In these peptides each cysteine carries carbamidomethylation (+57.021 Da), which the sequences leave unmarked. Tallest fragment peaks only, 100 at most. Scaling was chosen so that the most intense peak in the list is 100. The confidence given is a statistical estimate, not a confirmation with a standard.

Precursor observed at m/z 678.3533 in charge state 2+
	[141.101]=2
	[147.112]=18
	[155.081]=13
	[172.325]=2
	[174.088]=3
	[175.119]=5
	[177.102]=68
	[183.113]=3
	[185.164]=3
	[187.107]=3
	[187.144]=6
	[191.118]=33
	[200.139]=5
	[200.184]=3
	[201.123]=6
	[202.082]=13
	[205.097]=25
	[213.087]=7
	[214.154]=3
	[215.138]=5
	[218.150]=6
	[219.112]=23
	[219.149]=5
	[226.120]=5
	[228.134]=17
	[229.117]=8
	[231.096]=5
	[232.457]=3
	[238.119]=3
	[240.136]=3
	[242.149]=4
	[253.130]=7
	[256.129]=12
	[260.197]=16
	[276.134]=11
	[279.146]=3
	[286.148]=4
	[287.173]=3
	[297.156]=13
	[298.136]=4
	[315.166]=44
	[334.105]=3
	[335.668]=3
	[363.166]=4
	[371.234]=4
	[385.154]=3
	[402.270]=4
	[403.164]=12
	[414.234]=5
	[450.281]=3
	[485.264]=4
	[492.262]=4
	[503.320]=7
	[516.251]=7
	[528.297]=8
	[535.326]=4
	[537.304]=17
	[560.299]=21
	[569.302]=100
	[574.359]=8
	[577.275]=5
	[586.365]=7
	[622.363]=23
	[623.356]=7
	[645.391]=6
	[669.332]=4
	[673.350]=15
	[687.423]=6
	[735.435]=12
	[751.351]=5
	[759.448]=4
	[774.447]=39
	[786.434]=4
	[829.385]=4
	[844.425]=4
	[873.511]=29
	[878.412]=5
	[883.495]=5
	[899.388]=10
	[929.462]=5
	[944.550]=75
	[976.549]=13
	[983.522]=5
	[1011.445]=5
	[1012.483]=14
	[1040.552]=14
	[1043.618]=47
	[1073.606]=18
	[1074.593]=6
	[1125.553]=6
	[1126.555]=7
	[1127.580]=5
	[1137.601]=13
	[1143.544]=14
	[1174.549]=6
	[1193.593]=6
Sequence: FAPGTM(ox)ISFQLK
Confidence in the match: 99%
Modifications: oxidation on M6 | Mass error: -2.6 ppm | Share of listed intensity explained: 33% | Bond coverage: 8 of 11 | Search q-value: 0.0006 | Neutral mass: 1354.692 Da | Order taken from the database: F1-A2, T5-M6, F9-Q10
Ions assigned: y1 = 147.112 | a2 = 191.118 | b2 = 219.112 | int. APG = 226.120 | int. PGT-H2O = 238.119 | int. PGT = 256.129 | y2 = 260.197 | int. SFQ = 363.166 | y3-NH3 = 371.234 | int. PGTM(ox) = 403.164 | y8²⁺ = 492.262 | int. PGTM(ox)I = 516.251 | y4 = 535.326 | y10-CH4SO²⁺ = 537.304 | y10-H2O²⁺ = 560.299 | y10²⁺ = 569.302 | y5 = 622.363 | y6 = 735.435 | y9-CH4SO = 976.549 | y8 = 983.522 | y9 = 1040.552 | y10 = 1137.601

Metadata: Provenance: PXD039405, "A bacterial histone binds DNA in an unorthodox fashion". Recorded for this sample: organism: Bdellovibrio bacteriovorus; material: cells; extract: whole cell extract; method: Q Exactive, HCD, 120 min gradient. Digestion: trypsin. The fragmentation method was HCD.